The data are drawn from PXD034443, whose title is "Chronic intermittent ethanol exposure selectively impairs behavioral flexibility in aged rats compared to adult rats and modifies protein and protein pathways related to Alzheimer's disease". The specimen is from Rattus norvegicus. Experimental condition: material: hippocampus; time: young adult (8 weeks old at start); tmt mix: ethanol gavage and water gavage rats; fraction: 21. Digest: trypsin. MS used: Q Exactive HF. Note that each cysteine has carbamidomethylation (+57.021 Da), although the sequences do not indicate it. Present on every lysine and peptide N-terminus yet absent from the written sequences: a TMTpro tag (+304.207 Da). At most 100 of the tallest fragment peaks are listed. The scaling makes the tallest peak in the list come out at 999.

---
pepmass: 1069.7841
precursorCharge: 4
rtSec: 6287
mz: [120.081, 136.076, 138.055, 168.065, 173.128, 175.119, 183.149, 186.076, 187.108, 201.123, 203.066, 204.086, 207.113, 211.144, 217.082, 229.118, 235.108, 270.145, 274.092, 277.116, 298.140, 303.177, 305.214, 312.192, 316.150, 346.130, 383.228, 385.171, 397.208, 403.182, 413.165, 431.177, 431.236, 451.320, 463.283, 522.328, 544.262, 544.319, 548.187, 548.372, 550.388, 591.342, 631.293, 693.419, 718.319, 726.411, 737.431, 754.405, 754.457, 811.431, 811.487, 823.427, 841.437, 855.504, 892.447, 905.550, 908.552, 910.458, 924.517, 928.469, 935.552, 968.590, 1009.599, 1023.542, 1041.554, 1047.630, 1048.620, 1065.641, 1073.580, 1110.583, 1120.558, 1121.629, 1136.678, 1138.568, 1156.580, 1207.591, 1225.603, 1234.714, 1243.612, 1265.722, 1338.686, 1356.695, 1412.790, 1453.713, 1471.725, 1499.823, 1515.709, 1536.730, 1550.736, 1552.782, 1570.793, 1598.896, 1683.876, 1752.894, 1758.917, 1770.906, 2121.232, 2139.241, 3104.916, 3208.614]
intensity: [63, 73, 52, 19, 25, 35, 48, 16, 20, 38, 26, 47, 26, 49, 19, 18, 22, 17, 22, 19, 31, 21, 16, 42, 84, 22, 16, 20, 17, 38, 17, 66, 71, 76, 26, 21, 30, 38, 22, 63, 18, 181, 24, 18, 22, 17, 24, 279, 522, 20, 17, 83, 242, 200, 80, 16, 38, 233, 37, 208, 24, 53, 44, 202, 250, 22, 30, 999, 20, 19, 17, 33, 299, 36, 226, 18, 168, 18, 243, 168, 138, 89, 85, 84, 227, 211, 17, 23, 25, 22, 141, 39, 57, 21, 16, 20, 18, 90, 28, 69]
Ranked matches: {"GTQYSSLDSLDVLSLTDESDSCVSFEAPLTPLIQQR": "firm"}
Cleavages seen: 27 of 35
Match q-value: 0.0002
Source protein: Pleckstrin and Sec7 domain containing 2 (Psd2, A0ABK0L6K1)
Position in protein: 213-248
Precursor neutral mass: 4275.107 Da
Order not shown by the fragments: G1-T2, L15-S21, P31-L32
Fragment annotation:
1065.641  y(9)
754.457  y(6)
1136.678  y(10)
754.405  b(4)
1041.554  b(7)
1243.612  b(9)
841.437  b(5)
910.458  b(6)-H2O
1471.725  b(11)
1156.580  b(8)
1499.823  y(13)
928.469  b(6)
1023.542  b(7)-H2O
855.504  y(7)
591.342  b(3)
1225.603  b(9)-H2O
1265.722  y(11)
1570.793  b(12)
1338.686  b(10)-H2O
1356.695  b(10)
1412.790  y(12)
1453.713  b(11)-H2O
316.150  internal SLD
823.427  b(5)-H2O
136.076  imm Y
431.236  y(3)
431.177  internal DSLD
120.081  imm F
1683.876  b(13)
968.590  y(8)
211.144  internal PL
183.149  internal PL-CO
312.192  internal PLT
1598.896  y(14)
201.123  internal SL
544.319  y(4)
403.182  internal SSLD
1138.568  b(8)-H2O
175.119  y(1)
298.140  internal EAP
1048.620  y(9)-NH3
203.066  internal DS
463.283  b(2)
207.113  internal SF-CO
173.128  internal SL-CO
737.431  y(6)-NH3
1047.630  y(9)-H2O
1552.782  b(12)-H2O
235.108  internal SF
1752.894  b(14)-H2O
522.328  internal PLTPL
303.177  y(2)
1770.906  b(14)
187.108  internal VS
277.116  internal FE
217.082  internal TD
229.118  internal LD
726.411  a(4)
1758.917  y(15)
383.228  internal APLT
305.214  tag ion